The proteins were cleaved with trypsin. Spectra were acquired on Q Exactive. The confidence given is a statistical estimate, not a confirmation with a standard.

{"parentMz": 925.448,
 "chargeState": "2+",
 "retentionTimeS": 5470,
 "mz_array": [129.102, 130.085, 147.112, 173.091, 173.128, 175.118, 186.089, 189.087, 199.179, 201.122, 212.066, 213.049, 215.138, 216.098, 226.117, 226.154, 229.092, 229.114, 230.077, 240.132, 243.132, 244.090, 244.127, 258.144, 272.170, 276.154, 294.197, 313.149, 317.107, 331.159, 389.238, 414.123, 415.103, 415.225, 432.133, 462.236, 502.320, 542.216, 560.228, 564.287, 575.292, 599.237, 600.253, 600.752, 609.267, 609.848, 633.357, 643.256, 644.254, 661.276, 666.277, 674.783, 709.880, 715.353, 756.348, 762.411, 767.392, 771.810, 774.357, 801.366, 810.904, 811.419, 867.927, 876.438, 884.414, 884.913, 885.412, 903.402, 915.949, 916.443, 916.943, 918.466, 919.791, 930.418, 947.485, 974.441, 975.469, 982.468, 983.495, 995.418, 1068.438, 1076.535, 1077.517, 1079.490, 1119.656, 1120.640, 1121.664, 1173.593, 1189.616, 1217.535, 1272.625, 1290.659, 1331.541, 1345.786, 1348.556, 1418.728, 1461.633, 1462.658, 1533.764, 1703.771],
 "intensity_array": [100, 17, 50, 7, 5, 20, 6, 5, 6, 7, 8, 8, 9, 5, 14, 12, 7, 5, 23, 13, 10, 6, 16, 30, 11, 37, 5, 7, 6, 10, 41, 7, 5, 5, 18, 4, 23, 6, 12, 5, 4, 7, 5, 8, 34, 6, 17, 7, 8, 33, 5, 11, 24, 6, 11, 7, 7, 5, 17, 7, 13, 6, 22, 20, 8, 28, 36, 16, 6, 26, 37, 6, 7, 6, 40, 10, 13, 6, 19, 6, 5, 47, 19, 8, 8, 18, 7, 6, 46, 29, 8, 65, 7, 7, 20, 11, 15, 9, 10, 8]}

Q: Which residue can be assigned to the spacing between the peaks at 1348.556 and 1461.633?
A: Delta = 113.077; match: leucine or isoleucine (L/I) (residue mass 113.084).

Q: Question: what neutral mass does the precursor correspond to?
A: From (m/z − 1.00728) × 2 we get 1848.881 Da.

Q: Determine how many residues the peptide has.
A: Number of residues: 16.

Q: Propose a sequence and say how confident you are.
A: DNSDKTLEANEMLLEK 99%

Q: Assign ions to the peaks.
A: 129.102 y(1)-H2O, 1290.659 y(11), 147.112 y(1), 1076.535 y(9), 1189.616 y(10), 389.238 y(3), 947.485 y(8), 276.154 y(2), 916.943 precursor-NH3++, 609.267 b(11)++, 661.276 b(6), 258.144 y(2)-H2O, 1217.535 b(11), 916.443 precursor-H2O++, 709.880 y(12)++, 230.077 b(2), 502.320 y(4), 867.927 y(15)++, 876.438 y(7), 1348.556 b(12), 432.133 b(4), 633.357 y(5), 774.357 b(7), 130.085 y(1)-NH3, 903.402 b(8), 244.127 int DK, 1461.633 b(13), 810.904 y(14)++, 560.228 b(5), 674.783 b(12)++, 756.348 b(7)-H2O, 1418.728 y(12), 331.159 int SDK, 974.441 b(9), 243.132 int LE, 1533.764 y(13), 215.138 int TL, 213.049 b(2)-NH3, 644.254 b(6)-NH3, 212.066 b(2)-H2O, 1272.625 y(11)-H2O, 600.752 b(11)-NH3++, 1703.771 b(15), 643.256 b(6)-H2O, 414.123 b(4)-H2O, 767.392 y(13)++, 762.411 y(6), 1331.541 b(12)-NH3, 313.149 int SDK-H2O, 542.216 b(5)-H2O, 317.107 b(3), 244.090 int NE, 600.253 b(11)-H2O++, 666.277 b(12)-NH3++, 216.098 int NE-CO, 415.103 b(4)-NH3

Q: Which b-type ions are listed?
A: b2, b3, b4, b5, b6, b7, b8, b9, b11, b12, b13 and b15.

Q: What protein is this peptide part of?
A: Myomegalin (PDE4DIP, Q5VU43, Homo sapiens), residues 461 to 476.

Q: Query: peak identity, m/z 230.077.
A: What appears at m/z 230.077 is b(2), namely the first 2 residues (DN), charge 1+.

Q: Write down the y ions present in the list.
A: y1, y2, y3, y4, y5, y6, y7, y8, y9, y10, y11, y12, y13, y14 and y15.